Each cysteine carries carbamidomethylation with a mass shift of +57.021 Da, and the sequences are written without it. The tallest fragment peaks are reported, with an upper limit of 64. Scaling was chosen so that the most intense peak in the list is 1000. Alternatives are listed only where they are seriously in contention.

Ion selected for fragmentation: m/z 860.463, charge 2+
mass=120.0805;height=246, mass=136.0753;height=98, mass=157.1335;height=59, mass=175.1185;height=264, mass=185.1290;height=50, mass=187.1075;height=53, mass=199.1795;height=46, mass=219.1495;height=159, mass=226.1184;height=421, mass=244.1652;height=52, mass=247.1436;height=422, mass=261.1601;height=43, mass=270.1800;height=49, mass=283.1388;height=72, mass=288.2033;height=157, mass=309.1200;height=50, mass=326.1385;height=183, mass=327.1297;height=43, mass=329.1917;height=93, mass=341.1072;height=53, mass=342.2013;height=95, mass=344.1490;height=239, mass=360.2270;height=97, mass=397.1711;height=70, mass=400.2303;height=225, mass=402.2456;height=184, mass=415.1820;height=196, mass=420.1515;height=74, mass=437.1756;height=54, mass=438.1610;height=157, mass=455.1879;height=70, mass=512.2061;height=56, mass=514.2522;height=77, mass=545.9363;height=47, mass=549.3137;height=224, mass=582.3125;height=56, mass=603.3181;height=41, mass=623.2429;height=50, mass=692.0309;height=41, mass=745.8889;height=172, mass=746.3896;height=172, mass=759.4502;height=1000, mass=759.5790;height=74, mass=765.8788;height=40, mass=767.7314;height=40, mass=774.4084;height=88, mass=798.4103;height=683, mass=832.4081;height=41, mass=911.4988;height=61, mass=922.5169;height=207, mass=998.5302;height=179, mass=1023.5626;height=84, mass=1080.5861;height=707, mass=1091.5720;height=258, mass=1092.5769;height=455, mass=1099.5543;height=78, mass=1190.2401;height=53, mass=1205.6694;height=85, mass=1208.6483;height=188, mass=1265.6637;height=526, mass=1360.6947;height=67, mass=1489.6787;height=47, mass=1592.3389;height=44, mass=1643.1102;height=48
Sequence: VFLFNTSLPTAEAPGR 0.90
Calculated mass: 1718.8992 Da
Share of listed intensity explained: 32%
Cleavages seen: 9 of 15
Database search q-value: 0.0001
Protein: Protein transport protein Sec24C (TRIADDRAFT_29202, B3S4Q3)
Annotated peaks: 120.0805 = imm(F), 175.1185 = y1, 219.1495 = a2, 226.1184 = APG internal, 247.1436 = b2, 329.1917 = y3, 360.2270 = b3, 400.2303 = y4, 603.3181 = b5-H2O, 798.4103 = y8, 911.4988 = y9, 922.5169 = b8, 998.5302 = y10, 1099.5543 = y11, 1360.6947 = y13

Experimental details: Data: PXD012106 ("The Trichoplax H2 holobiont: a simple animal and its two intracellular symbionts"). The sample was prepared from Trichoplax sp. H2. Recorded for this sample: material: whole animals. Cleaved with trypsin. Fragmentation was carried out by HCD, with Q Exactive as the instrument.